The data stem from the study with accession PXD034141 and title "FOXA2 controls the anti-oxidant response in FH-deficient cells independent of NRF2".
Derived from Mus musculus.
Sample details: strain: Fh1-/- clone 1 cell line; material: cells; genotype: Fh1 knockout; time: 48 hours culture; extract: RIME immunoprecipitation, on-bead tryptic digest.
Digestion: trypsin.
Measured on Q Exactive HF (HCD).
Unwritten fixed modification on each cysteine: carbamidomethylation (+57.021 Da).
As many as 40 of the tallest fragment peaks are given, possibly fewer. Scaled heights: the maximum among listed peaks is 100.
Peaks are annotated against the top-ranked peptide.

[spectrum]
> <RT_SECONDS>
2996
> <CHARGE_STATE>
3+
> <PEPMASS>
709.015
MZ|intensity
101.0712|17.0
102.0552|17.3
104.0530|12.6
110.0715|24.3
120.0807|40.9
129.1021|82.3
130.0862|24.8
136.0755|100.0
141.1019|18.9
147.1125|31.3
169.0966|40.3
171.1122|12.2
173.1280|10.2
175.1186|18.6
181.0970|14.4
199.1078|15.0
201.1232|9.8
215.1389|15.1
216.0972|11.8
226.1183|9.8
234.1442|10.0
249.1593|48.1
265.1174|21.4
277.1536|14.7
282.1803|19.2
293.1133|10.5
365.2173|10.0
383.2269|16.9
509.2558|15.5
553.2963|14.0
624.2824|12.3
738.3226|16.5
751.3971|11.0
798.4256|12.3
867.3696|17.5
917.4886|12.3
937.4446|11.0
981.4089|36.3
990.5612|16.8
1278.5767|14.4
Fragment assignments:
| m/z | ion |
|---|---|
| 147.1125 | y1 |
| 234.1442 | y2 |
| 509.2558 | y5 |
| 624.2824 | y6 |
| 738.3226 | y7 |
| 867.3696 | y8 |
| 981.4089 | y9 |
| 1278.5767 | y12 |
| 277.1536 | b2 |
| 129.1021 | y1-H2O |
| 130.0862 | y1-NH3 |
| 249.1593 | a2 |
| 282.1803 | internal LPA |
| 383.2269 | internal PAIT |
| 102.0552 | E immonium |
| 136.0755 | Y immonium |
Shortlist:
* YLPAITSTPTVNENDSSTSK, probability 0.90
Formula: C90H145N23O36; Intensity explained: 55%; Cleavages seen: 9 of 19; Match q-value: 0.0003; Protein's organism: Mus musculus; Neutral mass: 2124.023 Da